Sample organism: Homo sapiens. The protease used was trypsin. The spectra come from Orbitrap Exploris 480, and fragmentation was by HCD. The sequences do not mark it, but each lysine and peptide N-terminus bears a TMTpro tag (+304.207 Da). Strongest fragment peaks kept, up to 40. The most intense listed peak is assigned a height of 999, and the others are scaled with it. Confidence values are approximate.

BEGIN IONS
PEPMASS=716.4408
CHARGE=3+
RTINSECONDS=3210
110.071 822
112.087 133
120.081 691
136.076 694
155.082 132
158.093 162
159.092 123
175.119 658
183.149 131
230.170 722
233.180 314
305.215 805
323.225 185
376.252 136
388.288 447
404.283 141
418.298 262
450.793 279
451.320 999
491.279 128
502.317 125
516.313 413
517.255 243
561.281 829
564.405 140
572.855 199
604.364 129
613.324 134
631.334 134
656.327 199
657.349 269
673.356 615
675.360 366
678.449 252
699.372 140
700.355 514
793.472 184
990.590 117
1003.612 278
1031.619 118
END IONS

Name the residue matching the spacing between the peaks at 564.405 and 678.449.
Difference 114.044, in line with asparagine (N) (residue mass 114.043).

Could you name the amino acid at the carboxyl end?
Lysine, symbol K.

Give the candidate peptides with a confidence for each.
KYMLPLDNLK, 99%

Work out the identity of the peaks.
136.076 is imm. Y; 305.215 is cleaved tag; 450.793 is b(2)++; 451.320 is y(1)+; 516.313 is b(3)++; 564.405 is y(2)+; 572.855 is b(4)++; 678.449 is y(3)+; 793.472 is y(4)+; 1003.612 is y(6)+; 1031.619 is b(3)+

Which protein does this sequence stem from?
Dynamin-2 (DNM2, P50570), residues 562 to 571 (not unique: other genes encoding it, 1).

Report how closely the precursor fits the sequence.
Error 0.0 ppm vs. calculated m/z 716.4408.

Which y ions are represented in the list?
y1, y2, y3, y4 and y6.

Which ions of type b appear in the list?
b2, b3 and b4.